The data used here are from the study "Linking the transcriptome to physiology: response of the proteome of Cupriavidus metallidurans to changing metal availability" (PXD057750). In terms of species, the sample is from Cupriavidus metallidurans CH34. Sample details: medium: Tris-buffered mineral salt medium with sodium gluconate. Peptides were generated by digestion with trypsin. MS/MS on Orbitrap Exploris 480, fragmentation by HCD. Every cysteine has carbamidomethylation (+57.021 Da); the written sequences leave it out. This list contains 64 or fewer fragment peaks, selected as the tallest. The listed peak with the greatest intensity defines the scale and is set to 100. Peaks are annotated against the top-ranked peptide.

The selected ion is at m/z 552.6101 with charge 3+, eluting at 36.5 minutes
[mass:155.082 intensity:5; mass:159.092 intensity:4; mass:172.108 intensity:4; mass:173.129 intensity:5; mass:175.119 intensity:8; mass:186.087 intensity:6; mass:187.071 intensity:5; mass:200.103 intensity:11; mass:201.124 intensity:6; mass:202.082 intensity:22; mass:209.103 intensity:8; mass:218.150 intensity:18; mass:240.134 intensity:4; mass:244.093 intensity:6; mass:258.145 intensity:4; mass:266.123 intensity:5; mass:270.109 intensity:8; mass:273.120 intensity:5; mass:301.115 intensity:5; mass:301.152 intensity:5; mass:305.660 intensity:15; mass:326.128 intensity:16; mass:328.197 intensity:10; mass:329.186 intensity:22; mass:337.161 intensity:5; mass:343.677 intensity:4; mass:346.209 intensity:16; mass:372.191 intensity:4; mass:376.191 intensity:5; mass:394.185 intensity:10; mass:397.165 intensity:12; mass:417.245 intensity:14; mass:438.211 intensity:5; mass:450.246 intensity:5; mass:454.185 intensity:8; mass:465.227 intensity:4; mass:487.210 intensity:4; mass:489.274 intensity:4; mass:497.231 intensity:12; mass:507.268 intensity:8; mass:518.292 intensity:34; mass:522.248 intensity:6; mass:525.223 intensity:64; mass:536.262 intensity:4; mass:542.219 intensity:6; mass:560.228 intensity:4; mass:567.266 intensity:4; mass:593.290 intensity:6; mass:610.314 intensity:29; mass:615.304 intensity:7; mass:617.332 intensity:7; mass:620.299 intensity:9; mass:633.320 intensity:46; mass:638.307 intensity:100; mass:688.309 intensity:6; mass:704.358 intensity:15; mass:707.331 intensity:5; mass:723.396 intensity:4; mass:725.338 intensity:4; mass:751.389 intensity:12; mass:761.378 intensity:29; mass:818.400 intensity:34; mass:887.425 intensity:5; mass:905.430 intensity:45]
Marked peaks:
* 172.108 = AQ-CO internal
* 186.087 = GGA internal
* 187.071 = AD internal
* 200.103 = AQ internal
* 201.124 = y2-NH3
* 202.082 = SGG internal
* 209.103 = HA internal
* 218.150 = y2
* 240.134 = ISG-H2O internal
* 244.093 = GAD internal
* 258.145 = ISG internal
* 266.123 = GHA internal
* 273.120 = SGGA internal
* 301.115 = GGAD internal
* 301.152 = TAQ internal
* 326.128 = b3
* 328.197 = y3-H2O
* 337.161 = HAGA internal
* 343.677 = y7-H2O++
* 346.209 = y3
* 372.191 = y8-H2O++
* 397.165 = b4
* 417.245 = y4
* 454.185 = b5
* 497.231 = a6
* 518.292 = y5
* 525.223 = b6
* 610.314 = a7
* 615.304 = y6-H2O
* 633.320 = y6
* 638.307 = b7
* 704.358 = y7
* 723.396 = a8
* 751.389 = b8
* 761.378 = y8
* 818.400 = y9
* 887.425 = y10-H2O
* 905.430 = y10
What it could be:
- MGHAGALISGGADTAQAK - confident
Chemical formula: C68H114N22O24S
Precursor error: -0.7 ppm
Intensity explained: 79%
Bond coverage: 14 of 17
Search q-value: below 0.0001
Observed mass: 1654.808 Da
Stretches of unproven order: M1-H3, A17-K18